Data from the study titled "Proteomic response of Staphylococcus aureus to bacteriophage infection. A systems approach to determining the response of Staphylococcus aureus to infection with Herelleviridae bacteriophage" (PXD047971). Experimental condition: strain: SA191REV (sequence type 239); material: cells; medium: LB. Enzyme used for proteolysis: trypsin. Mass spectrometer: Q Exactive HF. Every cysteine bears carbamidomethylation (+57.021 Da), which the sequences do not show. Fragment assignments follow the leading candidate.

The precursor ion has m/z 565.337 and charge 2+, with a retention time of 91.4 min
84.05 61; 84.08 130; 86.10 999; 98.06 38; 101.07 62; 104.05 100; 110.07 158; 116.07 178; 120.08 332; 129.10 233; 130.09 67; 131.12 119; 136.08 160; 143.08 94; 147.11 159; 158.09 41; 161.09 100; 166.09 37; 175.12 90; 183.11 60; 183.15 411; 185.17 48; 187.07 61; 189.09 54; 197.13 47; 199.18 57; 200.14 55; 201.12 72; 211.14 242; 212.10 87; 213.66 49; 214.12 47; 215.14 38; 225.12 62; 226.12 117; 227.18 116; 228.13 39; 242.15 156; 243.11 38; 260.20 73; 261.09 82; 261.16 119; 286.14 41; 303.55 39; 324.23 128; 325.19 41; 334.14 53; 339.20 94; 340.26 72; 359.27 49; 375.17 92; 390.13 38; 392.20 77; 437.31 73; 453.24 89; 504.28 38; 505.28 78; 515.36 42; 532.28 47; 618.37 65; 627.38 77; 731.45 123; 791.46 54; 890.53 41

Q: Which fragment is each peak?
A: [(84.08, "immonium K-NH3"), (86.10, "immonium L/I"), (104.05, "immonium M"), (129.10, "y_1-H2O+"), (130.09, "y_1-NH3+"), (147.11, "y_1+"), (161.09, "a_2+"), (189.09, "b_2+"), (261.16, "y_2+"), (286.14, "b_3+"), (324.23, "internal-PIL"), (340.26, "internal-ILL"), (375.17, "y_3-NH3+"), (392.20, "y_3+"), (437.31, "internal-PILL"), (505.28, "y_4+"), (618.37, "y_5+"), (731.45, "y_6+")]

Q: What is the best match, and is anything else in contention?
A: STPILLLMNK
Reliability: 99%
Competing matches: n/a